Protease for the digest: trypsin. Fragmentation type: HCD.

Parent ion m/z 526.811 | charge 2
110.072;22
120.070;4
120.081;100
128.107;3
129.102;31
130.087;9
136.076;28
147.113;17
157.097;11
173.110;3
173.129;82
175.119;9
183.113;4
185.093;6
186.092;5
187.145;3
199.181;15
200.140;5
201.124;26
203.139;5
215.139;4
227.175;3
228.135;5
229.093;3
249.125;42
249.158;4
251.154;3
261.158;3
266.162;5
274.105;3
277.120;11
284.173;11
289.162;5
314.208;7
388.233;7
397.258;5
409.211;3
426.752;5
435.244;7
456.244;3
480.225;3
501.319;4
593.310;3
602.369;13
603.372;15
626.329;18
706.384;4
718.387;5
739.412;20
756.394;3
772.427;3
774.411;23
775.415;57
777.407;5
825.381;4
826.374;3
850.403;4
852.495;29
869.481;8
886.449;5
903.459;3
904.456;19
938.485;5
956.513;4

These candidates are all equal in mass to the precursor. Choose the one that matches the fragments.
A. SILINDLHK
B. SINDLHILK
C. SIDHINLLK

Answer A: SILINDLHK. Count the b and y ions that match: 9 for A, 4 for B and 4 for C.

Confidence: 0.99
What each peak is:
147.113: y1
284.173: y2
397.258: y3
626.329: y5
739.412: y6
852.495: y7
426.752: y7^2
201.124: b2
314.208: b3
129.102: y1-H2O
130.087: y1-NH3
266.162: y2-H2O
183.113: b2-H2O
173.129: a2
456.244: int LIND
480.225: int NDLH
110.072: H immonium